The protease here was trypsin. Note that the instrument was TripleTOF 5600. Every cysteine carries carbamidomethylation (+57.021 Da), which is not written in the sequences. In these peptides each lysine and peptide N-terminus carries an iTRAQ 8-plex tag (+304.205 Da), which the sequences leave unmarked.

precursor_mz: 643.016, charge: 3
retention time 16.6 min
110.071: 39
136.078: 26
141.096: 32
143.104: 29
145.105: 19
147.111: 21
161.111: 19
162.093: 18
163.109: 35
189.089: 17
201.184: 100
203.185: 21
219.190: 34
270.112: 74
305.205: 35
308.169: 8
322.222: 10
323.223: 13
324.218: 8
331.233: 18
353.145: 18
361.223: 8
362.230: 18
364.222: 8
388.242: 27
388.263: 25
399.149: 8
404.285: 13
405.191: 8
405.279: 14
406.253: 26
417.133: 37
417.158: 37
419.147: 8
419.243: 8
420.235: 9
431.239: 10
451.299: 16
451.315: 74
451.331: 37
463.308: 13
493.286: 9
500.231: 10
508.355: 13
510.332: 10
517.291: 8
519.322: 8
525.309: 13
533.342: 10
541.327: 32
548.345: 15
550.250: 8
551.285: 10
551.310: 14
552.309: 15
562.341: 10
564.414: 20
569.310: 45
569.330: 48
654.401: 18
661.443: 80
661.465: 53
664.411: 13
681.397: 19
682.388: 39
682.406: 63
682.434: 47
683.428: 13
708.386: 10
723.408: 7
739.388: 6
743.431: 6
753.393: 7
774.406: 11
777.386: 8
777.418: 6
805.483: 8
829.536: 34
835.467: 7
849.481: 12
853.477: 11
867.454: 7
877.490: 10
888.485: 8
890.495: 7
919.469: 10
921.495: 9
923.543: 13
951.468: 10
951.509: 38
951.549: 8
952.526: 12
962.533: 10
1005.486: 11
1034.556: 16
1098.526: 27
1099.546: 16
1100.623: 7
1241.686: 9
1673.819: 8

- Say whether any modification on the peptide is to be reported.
  Yes, the peptide bears oxidation on M7.

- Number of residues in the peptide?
  The peptide has 12 residues.

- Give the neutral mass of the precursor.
  Subtract 1.00728 from the m/z and multiply the result by 3: 1926.026 Da.

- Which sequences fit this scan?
  TYLPGDM(+15.99)PAPLK (confidence 99%)

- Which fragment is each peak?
  451.315 = y1+, 682.406 = b3+, 661.465 = y3+, 569.330 = b2+, 951.509 = b6+, 829.536 = y5+, 541.327 = a2+, 1098.526 = b7+, 136.078 = imm Y, 406.253 = b1+, 331.233 = y3++, 654.401 = a3+, 551.310 = b2-H2O+

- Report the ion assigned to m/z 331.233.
  Peak at m/z 331.233, assigned y3++: the last 3 residues (PLK), charge 2+.

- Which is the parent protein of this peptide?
  Lipoxygenase (Ahy_B09g095845, A0A444XH89), residues 176 to 187; number of other genes with the same peptide: 1.